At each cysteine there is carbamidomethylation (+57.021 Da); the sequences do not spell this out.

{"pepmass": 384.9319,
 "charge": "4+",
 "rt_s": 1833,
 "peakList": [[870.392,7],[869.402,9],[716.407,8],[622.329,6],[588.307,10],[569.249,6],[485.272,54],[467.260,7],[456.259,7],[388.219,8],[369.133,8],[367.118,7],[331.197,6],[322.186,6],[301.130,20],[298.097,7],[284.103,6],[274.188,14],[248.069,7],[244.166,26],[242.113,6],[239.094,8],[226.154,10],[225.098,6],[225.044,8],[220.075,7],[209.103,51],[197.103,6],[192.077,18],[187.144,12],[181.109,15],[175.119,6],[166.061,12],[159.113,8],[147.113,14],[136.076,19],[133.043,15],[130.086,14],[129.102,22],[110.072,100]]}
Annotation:
147.113: y1 +K
244.166: y2 +P
331.197: y3 +S
388.219: y4 +G
485.272: y5 +P
622.329: y6 +H
322.186: b3 +LAH
569.249: b5 +CS
129.102: y1-H2O
130.086: y1-NH3
226.154: y2-H2O
467.260: y5-H2O
181.109: internal AH-CO
197.103: internal SH-CO
209.103: internal AH
220.075: internal CS-CO
225.098: internal SH
242.113: internal PGS
248.069: internal CS
298.097: internal HC
369.133: internal AHC
110.072: Imm-H
133.043: Imm-C(cam)
Peptide call: LAHCSVCSHPGSPK
Confidence: 99%
Next best: nothing close
Calculated monoisotopic mass: 1535.6973 Da
Mass error: +0.8 ppm
Matched intensity: 70%
Cleavages seen: 8 of 13
Protein match: Flap endonuclease GEN homolog 1 (GEN1, Q17RS7)
Protein positions: 258-271
Taxon: Homo sapiens
Measured neutral mass: 1535.698 Da
Order taken from the database: L1-H3, C4-S5, V6-S8

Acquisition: The sample originates from Homo sapiens. Conditions of this sample: strain: HEK293T; material: cells; method: Q Exactive, data-dependent MS/MS. Proteolysis was carried out with trypsin. Fragmented using HCD.